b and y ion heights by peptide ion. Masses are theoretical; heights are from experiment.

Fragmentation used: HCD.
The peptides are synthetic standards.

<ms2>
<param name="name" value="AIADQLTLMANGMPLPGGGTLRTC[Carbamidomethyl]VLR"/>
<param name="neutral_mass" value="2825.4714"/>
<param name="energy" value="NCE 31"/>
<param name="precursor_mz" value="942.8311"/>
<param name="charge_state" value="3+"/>
<MZ>175.119 185.128 256.166 371.193 499.251 612.335 643.854 648.350 713.383 748.922 814.442 826.467 842.953 899.974 935.493 957.507 1001.013 1057.555 1108.079 1164.621 1228.650 1286.164 1321.682</MZ>
<relInt>168 232 70 98 150 98 325 29 86 493 124 51 373 517 809 45 999 470 962 307 77 81 150</relInt>
<ann>"y1" "b2" "b3" "b4" "b5" "b6" "y12^2+" "y5" "b7" "y14^2+" "y15^2+" "b8" "y16^2+" "y17^2+" "y18^2+" "b9" "y19^2+" "y20^2+" "y21^2+" "y22^2+" "y23^2+" "y24^2+" "y25^2+"</ann>
</ms2>

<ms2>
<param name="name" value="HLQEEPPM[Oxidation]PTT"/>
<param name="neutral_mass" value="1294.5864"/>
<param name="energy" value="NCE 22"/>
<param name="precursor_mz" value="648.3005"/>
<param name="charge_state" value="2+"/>
<MZ>120.066 221.113 251.150 318.166 367.677 379.209 416.203 465.201 489.721 508.251 562.254 588.771 637.294 659.307 734.347 788.349 831.400 978.435</MZ>
<relInt>11 10 31 669 20 21 59 13 83 33 24 192 638 462 32 17 17 999</relInt>
<ann>"y1" "y2" "b2" "y3" "b6^2+" "b3" "b7^2+" "y4" "b8^2+" "b4" "y5" "b10^2+" "b5" "y6" "b6" "y7" "b7" "b8"</ann>
</ms2>

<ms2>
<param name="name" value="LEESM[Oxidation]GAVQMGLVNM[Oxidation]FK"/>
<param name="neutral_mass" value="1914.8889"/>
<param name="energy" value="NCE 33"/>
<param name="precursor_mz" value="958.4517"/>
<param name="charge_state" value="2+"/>
<MZ>147.113 243.134 294.181 372.177 441.217 459.209 555.260 654.328 663.265 734.303 767.412 824.433 833.371 955.474 961.430 1083.533 1092.470 1149.491 1182.601 1253.638 1310.660 1457.695 1475.687 1544.727</MZ>
<relInt>252 999 371 317 350 164 885 489 51 172 152 718 107 633 61 523 50 43 607 129 383 49 52 55</relInt>
<ann>"y1" "b2" "y2" "b3" "y3" "b4" "y4" "y5" "b6" "b7" "y6" "y7" "b8" "y8" "b9" "y9" "b10" "b11" "y10" "y11" "y12" "y13" "b14" "y14"</ann>
</ms2>

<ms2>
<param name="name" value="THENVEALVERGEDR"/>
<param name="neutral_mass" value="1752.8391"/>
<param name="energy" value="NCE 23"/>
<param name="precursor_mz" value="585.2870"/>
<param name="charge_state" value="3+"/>
<MZ>175.119 239.114 290.146 316.659 368.156 476.210 482.199 487.257 522.775 581.268 587.297 636.831 693.852 710.310 732.857 758.374 790.371 826.903</MZ>
<relInt>51 316 75 7 79 7 20 6 51 28 71 42 206 11 115 999 93 8</relInt>
<ann>"y1" "b2" "y2" "y5^2+" "b3" "y4" "b4" "y8^2+" "y9^2+" "b5" "y10^2+" "y11^2+" "y12^2+" "b6" "b13^2+" "y13^2+" "b14^2+" "y14^2+"</ann>
</ms2>

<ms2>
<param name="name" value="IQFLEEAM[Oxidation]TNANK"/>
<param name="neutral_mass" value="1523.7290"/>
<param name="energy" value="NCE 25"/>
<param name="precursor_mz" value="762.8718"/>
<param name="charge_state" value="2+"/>
<MZ>147.113 242.150 261.156 332.193 389.218 446.236 502.302 512.224 547.283 568.766 631.345 642.300 694.319 706.330 760.388 765.356 831.425 894.399 978.460 1023.441 1079.508 1136.525 1193.551 1264.588 1283.594 1378.631</MZ>
<relInt>43 959 129 74 504 69 123 22 138 6 97 169 154 142 75 260 57 393 38 608 20 418 22 38 999 9</relInt>
<ann>"y1" "b2" "y2" "y3" "b3" "y4" "b4" "y9^2+" "y5" "y10^2+" "b5" "y11^2+" "y6" "y12^2+" "b6" "y7" "b7" "y8" "b8" "y9" "b9" "y10" "b10" "b11" "y11" "b12"</ann>
</ms2>

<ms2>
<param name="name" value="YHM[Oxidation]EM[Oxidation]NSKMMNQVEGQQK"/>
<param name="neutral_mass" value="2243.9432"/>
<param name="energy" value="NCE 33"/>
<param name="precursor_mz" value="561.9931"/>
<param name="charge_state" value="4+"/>
<MZ>147.113 275.171 301.130 362.625 419.647 448.165 460.251 463.163 477.184 527.210 577.208 589.294 592.730 658.251 688.362 715.272 779.301 838.286 925.318</MZ>
<relInt>75 82 225 29 14 57 354 15 60 30 63 999 149 116 226 126 96 52 57</relInt>
<ann>"y1" "y2" "b2" "b5^2+" "b6^2+" "b3" "y4" "b7^2+" "b11^3+" "b8^2+" "b4" "y5" "b9^2+" "b10^2+" "y6" "b11^2+" "b12^2+" "b6" "b7"</ann>
</ms2>

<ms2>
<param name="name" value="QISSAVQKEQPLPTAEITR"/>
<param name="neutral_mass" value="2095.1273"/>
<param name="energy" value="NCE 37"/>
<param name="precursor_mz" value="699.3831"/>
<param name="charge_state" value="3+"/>
<MZ>175.119 242.150 276.167 329.182 389.251 394.219 486.261 487.251 499.287 518.293 550.291 586.320 589.330 690.378 691.886 714.378 787.431 805.449 900.515 928.000 971.516 997.568 1125.626 1254.669 1382.764 1510.822</MZ>
<relInt>150 114 38 22 94 79 20 9 14 51 9 15 112 130 24 12 999 10 61 22 28 460 80 83 51 22</relInt>
<ann>"y1" "b2" "y2" "b3" "y3" "y7^2+" "b9^2+" "b5" "y9^2+" "y4" "b10^2+" "b6" "y5" "y6" "y12^2+" "b7" "y7" "y14^2+" "y8" "y17^2+" "b9" "y9" "y10" "y11" "y12" "y13"</ann>
</ms2>

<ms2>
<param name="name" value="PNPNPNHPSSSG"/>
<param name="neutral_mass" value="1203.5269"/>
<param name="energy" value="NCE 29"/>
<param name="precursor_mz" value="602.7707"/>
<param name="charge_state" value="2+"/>
<MZ>163.071 212.103 423.199 434.188 478.223 497.223 554.244 571.247 771.353 782.343 896.386 993.438 1107.481</MZ>
<relInt>52 999 51 205 41 405 89 56 151 413 85 933 55</relInt>
<ann>"y2" "b2" "b4" "y5" "b9^2+" "y10^2+" "y11^2+" "y6" "b7" "y8" "y9" "y10" "y11"</ann>
</ms2>

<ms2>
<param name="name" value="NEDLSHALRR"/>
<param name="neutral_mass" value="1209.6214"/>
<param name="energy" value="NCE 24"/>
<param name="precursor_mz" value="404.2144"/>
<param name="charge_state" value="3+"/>
<MZ>175.119 244.093 258.174 326.704 359.120 370.220 426.762 484.275 548.797</MZ>
<relInt>33 79 17 52 22 207 456 999 292</relInt>
<ann>"y1" "b2" "y4^2+" "y5^2+" "b3" "y6^2+" "y7^2+" "y8^2+" "y9^2+"</ann>
</ms2>

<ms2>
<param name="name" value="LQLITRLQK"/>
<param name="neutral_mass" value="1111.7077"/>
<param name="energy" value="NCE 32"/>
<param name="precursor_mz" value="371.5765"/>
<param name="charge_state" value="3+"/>
<MZ>147.113 242.150 275.171 323.206 355.234 379.748 388.255 436.290 500.319 544.357 645.404 725.467 758.488 871.572</MZ>
<relInt>277 373 51 122 39 326 58 342 45 99 999 137 564 66</relInt>
<ann>"y1" "b2" "y2" "y5^2+" "b3" "y6^2+" "y3" "y7^2+" "y8^2+" "y4" "y5" "b6" "y6" "y7"</ann>
</ms2>

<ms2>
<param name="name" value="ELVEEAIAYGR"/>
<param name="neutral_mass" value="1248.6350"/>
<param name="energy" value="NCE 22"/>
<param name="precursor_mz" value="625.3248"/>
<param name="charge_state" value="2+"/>
<MZ>175.119 232.140 243.134 342.202 395.204 454.727 466.241 471.245 504.261 560.803 579.325 600.288 650.362 671.325 779.405 784.409 855.446 908.447 1007.516 1018.509</MZ>
<relInt>49 265 504 226 371 62 837 129 212 29 560 123 625 250 601 122 108 999 594 50</relInt>
<ann>"y1" "y2" "b2" "b3" "y3" "y8^2+" "y4" "b4" "y9^2+" "y10^2+" "y5" "b5" "y6" "b6" "y7" "b7" "b8" "y8" "y9" "b9"</ann>
</ms2>